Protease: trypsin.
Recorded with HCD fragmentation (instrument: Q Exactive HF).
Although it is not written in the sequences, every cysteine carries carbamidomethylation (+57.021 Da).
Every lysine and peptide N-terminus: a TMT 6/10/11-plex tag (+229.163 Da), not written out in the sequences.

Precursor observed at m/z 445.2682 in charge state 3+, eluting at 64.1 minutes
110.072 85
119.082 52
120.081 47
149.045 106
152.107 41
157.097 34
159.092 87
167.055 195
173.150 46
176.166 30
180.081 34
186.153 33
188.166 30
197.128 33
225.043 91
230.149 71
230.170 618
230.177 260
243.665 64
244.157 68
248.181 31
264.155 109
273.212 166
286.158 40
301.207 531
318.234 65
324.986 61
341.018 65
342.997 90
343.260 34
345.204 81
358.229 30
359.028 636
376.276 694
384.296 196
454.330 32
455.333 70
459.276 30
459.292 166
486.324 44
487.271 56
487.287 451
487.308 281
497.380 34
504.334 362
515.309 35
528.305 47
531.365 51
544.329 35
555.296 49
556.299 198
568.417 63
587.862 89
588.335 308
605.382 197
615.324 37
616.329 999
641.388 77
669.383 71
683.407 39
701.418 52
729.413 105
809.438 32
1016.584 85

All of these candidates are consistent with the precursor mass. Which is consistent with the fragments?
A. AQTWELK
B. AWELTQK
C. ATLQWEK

Best fit: B

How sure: confident, 98%
What each peak is: 159.092 = Imm-W; 230.170 = whole tag; 244.157 = y2-17^2; 273.212 = a1; 301.207 = b1; 345.204 = y6^3; 376.276 = y1; 459.292 = a2; 486.324 = y2-18; 487.287 = b2; 487.308 = y2-17; 504.334 = y2; 588.335 = a3; 605.382 = y3; 616.329 = b3; 701.418 = a4; 729.413 = b4